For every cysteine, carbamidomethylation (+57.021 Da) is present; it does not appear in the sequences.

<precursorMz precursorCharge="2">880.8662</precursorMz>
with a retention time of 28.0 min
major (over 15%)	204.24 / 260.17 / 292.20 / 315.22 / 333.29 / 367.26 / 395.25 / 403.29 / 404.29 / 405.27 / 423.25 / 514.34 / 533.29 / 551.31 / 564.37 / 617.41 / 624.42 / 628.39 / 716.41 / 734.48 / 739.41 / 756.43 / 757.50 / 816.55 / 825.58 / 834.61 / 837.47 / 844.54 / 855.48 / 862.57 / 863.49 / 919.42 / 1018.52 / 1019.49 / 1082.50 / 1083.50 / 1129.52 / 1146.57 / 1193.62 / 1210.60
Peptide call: SGDYQQYYQNM[+15.9949]YGK
Probability correct: 99%
Not ruled out: -
Modified residues: oxidation on M11
Molecular formula: C77H105N19O27S
Theoretical neutral mass: 1759.7148 Da
Intensity explained: 44%
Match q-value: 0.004
Order not fixed by the main ion series: G2-D3, G13-K14
Annotation:
y2: 204.24
b3: 260.17
y3: 367.26
a4: 395.25
b4: 423.25
y4: 514.34
b5-H2O: 533.29
b5: 551.31
y5: 628.39
y6: 756.43
y6 isotope: 757.50
y13++: 837.47
y7: 919.42
y8: 1082.50
y8 isotope: 1083.50
y9: 1210.60

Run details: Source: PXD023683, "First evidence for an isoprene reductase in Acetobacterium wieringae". Sample conditions: organism: enrichment culture (Acetobacterium wieringae and Comamonas sp.); material: cells; medium: H2/bicarbonate minimal medium; treatment: isoprene; time: 10 days. Digestion protease: trypsin. How were the spectra acquired? On Orbitrap Fusion Lumos, using HCD. Low-resolution MS/MS; allow 0.5 m/z on fragment masses.